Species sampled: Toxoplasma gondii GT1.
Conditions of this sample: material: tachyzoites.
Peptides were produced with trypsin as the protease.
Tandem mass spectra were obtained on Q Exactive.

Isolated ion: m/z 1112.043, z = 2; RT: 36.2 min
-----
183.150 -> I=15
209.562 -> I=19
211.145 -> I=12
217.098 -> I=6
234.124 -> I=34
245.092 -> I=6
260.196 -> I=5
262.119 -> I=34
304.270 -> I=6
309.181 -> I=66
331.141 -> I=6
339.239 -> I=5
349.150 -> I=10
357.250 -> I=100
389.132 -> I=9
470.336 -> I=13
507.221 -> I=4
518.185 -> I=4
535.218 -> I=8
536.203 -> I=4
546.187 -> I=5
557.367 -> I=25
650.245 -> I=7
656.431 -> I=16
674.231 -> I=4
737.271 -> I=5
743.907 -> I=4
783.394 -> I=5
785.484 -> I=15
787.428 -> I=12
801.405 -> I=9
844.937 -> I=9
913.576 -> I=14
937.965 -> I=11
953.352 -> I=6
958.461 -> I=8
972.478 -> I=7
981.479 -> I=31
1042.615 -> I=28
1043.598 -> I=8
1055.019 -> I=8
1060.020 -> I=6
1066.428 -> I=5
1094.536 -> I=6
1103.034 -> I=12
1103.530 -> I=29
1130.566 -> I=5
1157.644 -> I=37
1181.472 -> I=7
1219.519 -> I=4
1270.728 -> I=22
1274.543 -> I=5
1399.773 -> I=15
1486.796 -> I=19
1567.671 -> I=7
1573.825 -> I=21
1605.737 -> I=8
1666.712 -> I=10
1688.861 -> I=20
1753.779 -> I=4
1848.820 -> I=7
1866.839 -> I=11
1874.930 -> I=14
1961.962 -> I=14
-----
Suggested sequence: NFSGEDSSEIDEKEVSLPIK, 99%
Modifications: none
Chemical formula: C95H151N23O38
Monoisotopic mass: 2222.0590 Da
Intensity explained: 79%
Cleavages seen: 17 of 19
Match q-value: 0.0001
Source protein: MIC2-associated protein M2AP (TGGT1_214940, A0A125YM06)
Species: Toxoplasma gondii
Peak identities: internal LP-28 = 183.15; internal LP = 211.15; a2 = 234.12; b2-17 = 245.09; y2 = 260.20; b2 = 262.12; b3-18 = 331.14; y3-18 = 339.24; b3 = 349.15; y3 = 357.25; internal SGED = 389.13; y4 = 470.34; a5 = 507.22; b5-17 = 518.19; b5 = 535.22; y5 = 557.37; b6 = 650.25; y6 = 656.43; b7 = 737.27; y13^2 = 743.91; y7 = 785.48; y14^2 = 787.43; y15^2 = 844.94; y8 = 913.58; y17^2 = 937.97; b9 = 953.35; y18-18^2 = 972.48; y18^2 = 981.48; y9 = 1042.62; y19^2 = 1055.02; b10 = 1066.43; prec-18^2 = 1103.03; prec-17^2 = 1103.53; y10 = 1157.64; b11 = 1181.47; y11 = 1270.73; y12 = 1399.77; y13 = 1486.80; y14 = 1573.83; b15 = 1666.71; y15 = 1688.86; b17-18 = 1848.82; b17 = 1866.84; y17 = 1874.93; y18 = 1961.96